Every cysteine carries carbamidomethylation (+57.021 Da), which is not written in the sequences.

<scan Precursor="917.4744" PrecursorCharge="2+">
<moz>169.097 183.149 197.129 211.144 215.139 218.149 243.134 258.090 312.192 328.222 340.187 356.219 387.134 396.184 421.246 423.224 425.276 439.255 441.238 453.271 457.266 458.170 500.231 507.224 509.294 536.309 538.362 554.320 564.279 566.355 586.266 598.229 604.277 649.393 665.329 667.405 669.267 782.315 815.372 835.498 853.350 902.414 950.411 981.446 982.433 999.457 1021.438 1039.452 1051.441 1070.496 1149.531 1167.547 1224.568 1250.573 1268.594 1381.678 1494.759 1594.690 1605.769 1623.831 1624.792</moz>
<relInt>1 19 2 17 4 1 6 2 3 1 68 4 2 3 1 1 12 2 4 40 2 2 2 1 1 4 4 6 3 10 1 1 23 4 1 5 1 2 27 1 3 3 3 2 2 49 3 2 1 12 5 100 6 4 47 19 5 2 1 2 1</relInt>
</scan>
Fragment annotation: y2 +AK 218.149, y4 +CE 507.224, y5 +P 604.277, y7 +PN 815.372, y9 +PS 999.457, y9++ 500.231, y10 +A 1070.496, y11 +P 1167.547, y12 +T 1268.594, y13 +I 1381.678, y14 +I 1494.759, b2 +PI 211.144, b3 +E 340.187, b4 +I 453.271, b5 +I 566.355, b6 +T 667.405, b8 +PA 835.498, y5-H2O 586.266, y9-H2O 981.446, y9-NH3 982.433, y11-H2O 1149.531, y12-H2O 1250.573, b6-H2O 649.393, a2 183.149, a3 312.192, a4 425.276, a5 538.362, internal PA 169.097, internal IT-H2O 197.129, internal IT 215.139, internal IE 243.134, internal PC 258.090, internal IIT 328.222, internal IEI 356.219, internal PCE 387.134, internal EIIT 457.266, internal PCEA 458.170, internal PAPSPN 564.279, internal PNPCE 598.229, internal PNPCEA 669.267
Candidate sequences:
#1 PIEIITPAPSPNPCEAK - 99%
Modifications: only the fixed ones | Elemental formula: C81H132N20O26S | Monoisotopic mass: 1832.9342 Da | Bonds covered: 11 of 16 | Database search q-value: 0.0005 | Species: Trichoplusia ni | Observed mass: 1832.934 Da | Residues whose order the peaks leave open: P1-I2, P9-S10, P11-N12, C14-E15, A16-K17

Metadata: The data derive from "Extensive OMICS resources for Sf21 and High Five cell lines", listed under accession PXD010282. The study covers Spodoptera frugiperda and Trichoplusia ni. Digest: trypsin. Where isotope peaks gave a fragment's charge, it was converted to its singly charged m/z.